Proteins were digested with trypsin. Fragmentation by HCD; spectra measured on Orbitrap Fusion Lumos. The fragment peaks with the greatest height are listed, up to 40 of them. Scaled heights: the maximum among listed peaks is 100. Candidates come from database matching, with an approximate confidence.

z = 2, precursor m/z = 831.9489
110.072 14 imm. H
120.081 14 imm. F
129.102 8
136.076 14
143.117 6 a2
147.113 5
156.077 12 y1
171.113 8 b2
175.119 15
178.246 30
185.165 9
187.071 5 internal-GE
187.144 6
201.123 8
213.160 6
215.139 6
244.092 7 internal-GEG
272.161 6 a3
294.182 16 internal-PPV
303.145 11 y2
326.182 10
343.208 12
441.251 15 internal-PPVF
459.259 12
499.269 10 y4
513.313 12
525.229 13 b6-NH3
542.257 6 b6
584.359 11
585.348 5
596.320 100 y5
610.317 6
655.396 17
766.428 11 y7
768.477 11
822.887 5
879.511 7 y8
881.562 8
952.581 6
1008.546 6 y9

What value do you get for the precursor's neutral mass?
1661.883 Da, where the mass equals 2 times (m/z − 1.00728).

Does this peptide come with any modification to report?
No modification to report.

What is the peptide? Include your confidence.
LGEGANIEIGLPPVFH [99%]

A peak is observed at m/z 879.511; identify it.
That's y8 at m/z 879.511, in other words the last 8 residues (IGLPPVFH), charge 1+.

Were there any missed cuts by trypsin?
No missed cleavages.

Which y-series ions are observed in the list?
y1, y2, y4, y5, y7, y8 and y9.